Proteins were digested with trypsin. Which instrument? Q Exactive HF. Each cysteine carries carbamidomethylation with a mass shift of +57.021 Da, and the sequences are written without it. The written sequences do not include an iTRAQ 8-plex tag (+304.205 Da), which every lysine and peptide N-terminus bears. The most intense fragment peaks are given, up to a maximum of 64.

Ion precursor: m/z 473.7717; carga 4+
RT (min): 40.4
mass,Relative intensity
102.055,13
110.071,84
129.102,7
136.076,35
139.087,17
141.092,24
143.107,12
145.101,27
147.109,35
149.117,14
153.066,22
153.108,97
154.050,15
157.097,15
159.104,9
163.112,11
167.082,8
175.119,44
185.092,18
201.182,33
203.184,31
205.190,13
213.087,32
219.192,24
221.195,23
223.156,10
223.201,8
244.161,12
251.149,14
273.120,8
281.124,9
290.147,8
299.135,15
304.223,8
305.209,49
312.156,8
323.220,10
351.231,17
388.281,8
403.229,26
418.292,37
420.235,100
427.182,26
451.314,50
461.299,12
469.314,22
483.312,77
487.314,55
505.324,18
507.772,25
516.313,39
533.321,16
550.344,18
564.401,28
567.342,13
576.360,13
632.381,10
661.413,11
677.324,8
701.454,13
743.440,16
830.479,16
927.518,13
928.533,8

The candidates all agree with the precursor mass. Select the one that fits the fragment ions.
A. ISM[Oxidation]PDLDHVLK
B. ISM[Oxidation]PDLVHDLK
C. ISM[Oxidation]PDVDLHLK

ISM[Oxidation]PDVDLHLK (C).

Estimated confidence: almost certain
Ion assignments: imm. H 110.071, intact tag 305.209, y3^2 351.231, b1 418.292, y1 451.314, b2-H2O 487.314, b2 505.324, y2 564.401, y3 701.454